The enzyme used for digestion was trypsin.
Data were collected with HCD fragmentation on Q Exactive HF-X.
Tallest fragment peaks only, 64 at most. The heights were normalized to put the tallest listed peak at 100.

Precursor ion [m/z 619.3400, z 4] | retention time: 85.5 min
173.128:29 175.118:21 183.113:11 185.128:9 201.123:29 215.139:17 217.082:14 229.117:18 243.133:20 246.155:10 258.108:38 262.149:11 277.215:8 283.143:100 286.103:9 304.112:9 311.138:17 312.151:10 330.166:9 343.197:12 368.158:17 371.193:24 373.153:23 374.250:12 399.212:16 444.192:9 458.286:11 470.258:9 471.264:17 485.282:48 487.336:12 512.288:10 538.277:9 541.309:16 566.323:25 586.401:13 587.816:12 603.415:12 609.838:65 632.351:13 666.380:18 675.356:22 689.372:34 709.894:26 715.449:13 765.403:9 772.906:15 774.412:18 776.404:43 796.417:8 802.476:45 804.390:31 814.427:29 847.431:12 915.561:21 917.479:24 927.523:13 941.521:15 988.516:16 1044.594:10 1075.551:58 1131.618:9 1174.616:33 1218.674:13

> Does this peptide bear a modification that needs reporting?
No reportable modification.

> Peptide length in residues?
Its length is 22 residues.

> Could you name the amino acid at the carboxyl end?
The residue is arginine (R).

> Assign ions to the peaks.
  175.118 y1
  246.155 y2
  374.250 y3
  487.336 y4
  586.401 y5
  715.449 y6
  802.476 y7
  915.561 y8
  458.286 y8(2+)
  1044.594 y9
  566.323 y10(2+)
  1218.674 y11
  609.838 y11(2+)
  666.380 y12(2+)
  709.894 y13(2+)
  774.412 y14(2+)
  229.117 b2
  343.197 b6(2+)
  814.427 b7
  927.523 b8
  765.403 y14-18(2+)
  796.417 b7-18
  201.123 a2
  286.103 SSE-18 internal
  304.112 SSE internal
  330.166 LES internal

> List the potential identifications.
LDVKQTELESLSSELSEVLKAR
How sure: confident

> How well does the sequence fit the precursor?
Error in ppm: +1.4 (calculated m/z 619.3392).

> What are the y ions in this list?
y1, y2, y3, y4, y5, y6, y7, y8, y9, y10, y11, y12, y13 and y14.

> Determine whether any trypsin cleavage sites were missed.
2; cleavage was missed after K4 and K20.

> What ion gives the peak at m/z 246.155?
At m/z 246.155: y2, corresponding to the last 2 residues (AR), charge 1+.